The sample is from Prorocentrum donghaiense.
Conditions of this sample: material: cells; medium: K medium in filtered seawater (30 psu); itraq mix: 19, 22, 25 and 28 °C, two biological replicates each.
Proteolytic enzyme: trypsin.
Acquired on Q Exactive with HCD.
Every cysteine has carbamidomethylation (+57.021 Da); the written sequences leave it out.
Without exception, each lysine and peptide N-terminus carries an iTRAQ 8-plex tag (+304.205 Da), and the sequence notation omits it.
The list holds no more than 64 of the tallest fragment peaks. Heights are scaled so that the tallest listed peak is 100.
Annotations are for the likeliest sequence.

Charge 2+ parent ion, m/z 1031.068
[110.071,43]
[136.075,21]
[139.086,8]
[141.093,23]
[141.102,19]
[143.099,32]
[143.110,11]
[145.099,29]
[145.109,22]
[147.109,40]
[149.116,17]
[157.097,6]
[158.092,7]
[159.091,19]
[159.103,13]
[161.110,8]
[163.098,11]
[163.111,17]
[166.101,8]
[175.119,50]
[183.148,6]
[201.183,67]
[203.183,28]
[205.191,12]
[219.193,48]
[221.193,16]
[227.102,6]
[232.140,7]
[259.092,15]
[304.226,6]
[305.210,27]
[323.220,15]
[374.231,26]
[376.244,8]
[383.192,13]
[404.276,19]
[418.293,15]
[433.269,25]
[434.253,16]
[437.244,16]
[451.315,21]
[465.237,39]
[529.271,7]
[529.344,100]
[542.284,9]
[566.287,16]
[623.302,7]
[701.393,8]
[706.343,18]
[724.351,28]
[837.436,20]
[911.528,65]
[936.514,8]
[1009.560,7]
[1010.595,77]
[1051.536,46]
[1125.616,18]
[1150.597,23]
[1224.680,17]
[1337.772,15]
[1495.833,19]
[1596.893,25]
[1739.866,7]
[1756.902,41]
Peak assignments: {"175.119": "y(1) +R", "232.140": "y(2) +G", "529.344": "y(5) +ALL", "701.393": "y(7) +GD", "911.528": "y(9) +PI", "1010.595": "y(10) +V", "1125.616": "y(11) +D", "1224.680": "y(12) +V", "1337.772": "y(13) +I", "1495.833": "y(15) +GT", "1596.893": "y(16) +T", "465.237": "b(1) +C", "566.287": "b(2) +T", "623.302": "b(3) +G", "724.351": "b(4) +T", "837.436": "b(5) +I", "936.514": "b(6) +V", "1051.536": "b(7) +D", "1150.597": "b(8) +V", "158.092": "y(1)-NH3", "706.343": "b(4)-H2O", "437.244": "a(1)", "383.192": "int. PIGD", "305.210": "tag ion"}
Possible sequences:
1. CTGTIVDVPIGDALLGR, 99%
PTMs: only the fixed ones
Molecular formula: C82[13C]7H153N24[15N]O28S
Calculated mass: 2060.1243 Da
Intensity explained: 47%
Bond coverage: 12 of 16
Order not shown by the fragments: P9-I10, G11-D12, A13-L15